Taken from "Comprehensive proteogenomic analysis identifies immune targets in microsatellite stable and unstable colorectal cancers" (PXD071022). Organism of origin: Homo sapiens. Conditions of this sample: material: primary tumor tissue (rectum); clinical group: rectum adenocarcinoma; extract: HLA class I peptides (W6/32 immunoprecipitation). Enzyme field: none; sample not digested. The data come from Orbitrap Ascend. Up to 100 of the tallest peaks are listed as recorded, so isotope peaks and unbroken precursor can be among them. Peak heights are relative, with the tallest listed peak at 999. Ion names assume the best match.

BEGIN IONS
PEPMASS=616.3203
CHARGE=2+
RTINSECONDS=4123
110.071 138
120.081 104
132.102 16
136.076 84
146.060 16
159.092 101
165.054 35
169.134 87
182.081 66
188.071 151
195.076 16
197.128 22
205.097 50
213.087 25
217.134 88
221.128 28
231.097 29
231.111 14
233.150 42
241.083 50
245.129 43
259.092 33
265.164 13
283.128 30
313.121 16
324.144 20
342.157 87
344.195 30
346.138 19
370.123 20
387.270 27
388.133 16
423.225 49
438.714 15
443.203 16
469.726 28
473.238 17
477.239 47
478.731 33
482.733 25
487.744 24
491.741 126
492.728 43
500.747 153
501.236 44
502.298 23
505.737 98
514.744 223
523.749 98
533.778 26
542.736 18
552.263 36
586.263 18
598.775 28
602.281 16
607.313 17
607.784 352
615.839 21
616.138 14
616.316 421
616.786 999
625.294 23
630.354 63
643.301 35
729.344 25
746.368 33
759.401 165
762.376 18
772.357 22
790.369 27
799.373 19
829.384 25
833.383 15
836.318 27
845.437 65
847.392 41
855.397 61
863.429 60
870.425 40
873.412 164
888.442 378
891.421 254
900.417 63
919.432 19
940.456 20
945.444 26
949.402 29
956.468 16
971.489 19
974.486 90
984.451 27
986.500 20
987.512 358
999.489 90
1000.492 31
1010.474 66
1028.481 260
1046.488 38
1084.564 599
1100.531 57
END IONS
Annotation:
- 132.102: y1 +L
- 387.270: y3 +RV
- 502.298: y4 +D
- 630.354: y5 +Q
- 759.401: y6 +E
- 888.442: y7 +E
- 987.512: y8 +V
- 1084.564: y9 +P
- 245.129: b2 +FP
- 344.195: b3 +V
- 473.238: b4 +E
- 602.281: b5 +E
- 501.236: b8++ +QDR
- 1100.531: b9 +V
- 870.425: y7-H2O
- 533.778: y9-H2O++
- 984.451: b8-NH3
- 492.728: b8-NH3++
- 217.134: a2
- 607.313: p-H2O++
- 616.316: p++
- 120.081: immonium F
Possible sequences:
* FPVEEQDRVL, probability 99%
Modifications: none
Error: +1.3 ppm
Cleavages seen: 9 of 9
Observed mass: 1230.626 Da
Order not fixed by the main ion series: none
Likely also present: EEEVRFTHW (2+, m/z 616.79): y1 205.097, b2 259.092, y2 342.157, b3 388.133, y3 443.203, b5 643.301, y5 746.368, b6 790.369, y6 845.437, b7 891.421, y7 974.486, b8 1028.481